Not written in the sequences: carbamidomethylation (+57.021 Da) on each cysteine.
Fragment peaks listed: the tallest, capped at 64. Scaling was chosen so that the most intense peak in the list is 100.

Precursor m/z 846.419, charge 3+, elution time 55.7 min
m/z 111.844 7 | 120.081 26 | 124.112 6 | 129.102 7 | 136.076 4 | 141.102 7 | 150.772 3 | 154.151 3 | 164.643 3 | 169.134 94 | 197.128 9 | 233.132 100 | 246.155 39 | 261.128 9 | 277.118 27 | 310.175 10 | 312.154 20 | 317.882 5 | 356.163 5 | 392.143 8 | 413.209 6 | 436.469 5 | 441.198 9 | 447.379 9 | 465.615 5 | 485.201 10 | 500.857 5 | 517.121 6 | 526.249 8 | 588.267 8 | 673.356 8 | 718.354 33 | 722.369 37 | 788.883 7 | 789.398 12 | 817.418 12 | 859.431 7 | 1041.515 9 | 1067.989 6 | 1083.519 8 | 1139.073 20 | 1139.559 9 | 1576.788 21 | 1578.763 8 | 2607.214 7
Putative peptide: M[+15.9949]LPVDEFLPVMFDKHPVSEYK
How sure: probable, 90%
Mods: oxidation on M1; Chemical formula: C118H177N25O33S2; Theoretical neutral mass: 2536.2382 Da; Share of listed intensity explained: 54%; Protein match: Procollagen galactosyltransferase 1 (COLGALT1, Q8NBJ5); Residues whose order the peaks leave open: M1-L2, P3-L8, P9-K14, P16-V17, S18-E19, Y20-K21
Peak assignments: 120.081 = Imm-F | 129.102 = y1-H2O | 136.076 = Imm-Y | 197.128 = b2-CH4SO | 233.132 = a2 | 261.128 = b2 | 310.175 = y2 | 312.154 = PVD internal | 392.143 = DEF internal | 441.198 = PVDE internal | 526.249 = y4 | 588.267 = PVDEF internal | 718.354 = PVMFDK internal | 722.369 = y6 | 788.883 = y13²⁺ | 859.431 = y7 | 1041.515 = b18-NH3²⁺ | 1139.073 = y19²⁺ | 1139.559 = b10-H2O | 1576.788 = y13

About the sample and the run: Organism: Homo sapiens. Proteins were digested with trypsin. Ion dissociation was performed by HCD.